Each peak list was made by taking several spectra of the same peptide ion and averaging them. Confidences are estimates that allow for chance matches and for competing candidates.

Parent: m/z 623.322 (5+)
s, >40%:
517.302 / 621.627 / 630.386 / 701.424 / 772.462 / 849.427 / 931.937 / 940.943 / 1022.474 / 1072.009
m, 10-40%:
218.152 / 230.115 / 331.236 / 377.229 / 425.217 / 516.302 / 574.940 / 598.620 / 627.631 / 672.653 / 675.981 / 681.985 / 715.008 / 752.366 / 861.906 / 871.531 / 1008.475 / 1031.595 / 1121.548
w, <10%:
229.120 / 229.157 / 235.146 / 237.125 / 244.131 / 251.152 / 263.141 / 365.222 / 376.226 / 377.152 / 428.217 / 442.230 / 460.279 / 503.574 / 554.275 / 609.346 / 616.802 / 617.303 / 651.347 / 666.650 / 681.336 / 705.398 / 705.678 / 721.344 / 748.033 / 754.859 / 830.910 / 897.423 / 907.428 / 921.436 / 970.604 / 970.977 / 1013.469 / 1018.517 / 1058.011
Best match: SDSRENLRHHFEVDASYVVVAALGELAK
Confidence: 99%
Chemical formula: C136H214N40O44
Calculated monoisotopic mass: 3111.5738 Da
Matched intensity: 64%
Protein's organism: Escherichia coli
Peak labels: 218.15: y2, 331.24: y3, 460.28: y4, 517.30: y5, 630.39: y6, 701.42: y7, 772.46: y8, 871.53: y9, 970.60: y10, 616.80: b10++, 754.86: b12++, 503.57: b12+++, 861.91: b14++, 574.94: b14+++, 897.42: b15++, 598.62: b15+++, 940.94: b16++, 627.63: b16+++, 1022.47: b17++, 681.99: b17+++, 1072.01: b18++, 715.01: b18+++, 1121.55: b19++, 748.03: b19+++, 681.34: b11-H2O++, 931.94: b16-H2O++, 1013.47: b17-H2O++, 229.12: internal-EV, 235.15: internal-YV-CO, 263.14: internal-YV, 617.30: b10++ isotope

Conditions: Taxonomy: Escherichia coli. These are HCD spectra.